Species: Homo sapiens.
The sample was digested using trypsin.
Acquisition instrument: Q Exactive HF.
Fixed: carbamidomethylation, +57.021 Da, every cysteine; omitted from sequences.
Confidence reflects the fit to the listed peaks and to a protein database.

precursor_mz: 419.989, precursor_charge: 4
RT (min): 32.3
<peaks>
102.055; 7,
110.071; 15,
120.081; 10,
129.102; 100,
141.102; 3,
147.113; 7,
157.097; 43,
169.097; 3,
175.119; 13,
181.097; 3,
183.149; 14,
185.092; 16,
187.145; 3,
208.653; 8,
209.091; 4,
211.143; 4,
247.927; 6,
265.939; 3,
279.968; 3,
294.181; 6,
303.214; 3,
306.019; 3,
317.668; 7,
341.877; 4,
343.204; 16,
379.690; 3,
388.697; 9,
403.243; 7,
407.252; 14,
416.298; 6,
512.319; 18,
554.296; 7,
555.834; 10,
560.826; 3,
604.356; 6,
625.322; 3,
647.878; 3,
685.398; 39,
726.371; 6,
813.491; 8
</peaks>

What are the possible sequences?
* GVEPSPSPIKPGDIKR [99%]

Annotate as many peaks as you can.
immonium E 102.055
a2 129.102
b2 157.097
y1 175.119
internal PI-CO 183.149
internal PS 185.092
y3^2+ 208.653
internal PI 211.143
y2 303.214
y6^2+ 343.204
y11^3+ 403.243
y7^2+ 407.252
y3 416.298
y9^2+ 512.319
y10^2+ 555.834
y11^2+ 604.356
y12^2+ 647.878
y6 685.398
y7 813.491